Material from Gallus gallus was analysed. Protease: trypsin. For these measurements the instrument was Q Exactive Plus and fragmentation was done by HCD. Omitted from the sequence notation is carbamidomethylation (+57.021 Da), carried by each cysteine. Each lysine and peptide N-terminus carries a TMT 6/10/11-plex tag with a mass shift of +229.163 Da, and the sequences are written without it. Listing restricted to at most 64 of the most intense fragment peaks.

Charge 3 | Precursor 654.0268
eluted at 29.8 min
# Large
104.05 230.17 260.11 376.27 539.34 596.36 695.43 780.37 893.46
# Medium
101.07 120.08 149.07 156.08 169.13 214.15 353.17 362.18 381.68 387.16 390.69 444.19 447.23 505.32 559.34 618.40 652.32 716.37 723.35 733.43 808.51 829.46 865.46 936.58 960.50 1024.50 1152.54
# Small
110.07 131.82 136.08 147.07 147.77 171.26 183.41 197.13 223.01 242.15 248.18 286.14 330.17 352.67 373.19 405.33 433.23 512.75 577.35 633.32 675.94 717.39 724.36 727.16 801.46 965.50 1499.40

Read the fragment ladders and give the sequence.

The uncharged mass of the precursor at m/z 654.0268 (3+) is 1959.059 Da.

The y-ion series, read from the C-terminus, with a start of 19.018 (water plus a proton):
y1 376.27: +357.25 = K(+229.16)
y2 539.34: +163.07 = Y
y3 596.36: +57.02 = G
y4 695.43: +99.07 = V
y5 808.51: +113.08 = L/I
MH+ minus the last y ion: 1151.56 = a gap of unknown composition

Take a proton (1.007) as the start and read the b series from the N-terminus:
b 652.32: +651.31 = a gap of unknown composition
b 723.35: +71.03 = A
b 780.37: +57.02 = G
b 893.46: +113.09 = L/I
b 1024.50: +131.04 = M

Between the cleavages of b 1024.50 and y 808.51, by the precursor mass: 128.06 = Q

Putting the steps together: {651.31}AGLMQLVGYK. This is not a full sequence. Each L may be isoleucine.

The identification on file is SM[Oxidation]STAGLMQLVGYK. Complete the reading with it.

651.31 = [TMT6plex]-SM[Oxidation]ST (calculated 651.310)
The peptide's calculated mass is 1959.058 Da.

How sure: firm
Labelled peaks:
101.07: immonium Q
104.05: immonium M
136.08: immonium Y
214.15: internal-QL-CO
230.17: tag ion
242.15: internal-QL
260.11: internal-MQ
373.19: internal-LMQ
376.27: y1
539.34: y2
596.36: y3
652.32: b4
695.43: y4
716.37: b6-CH4SO
723.35: b5
780.37: b6
808.51: y5
829.46: b7-CH4SO
893.46: b7
960.50: b8-CH4SO
1024.50: b8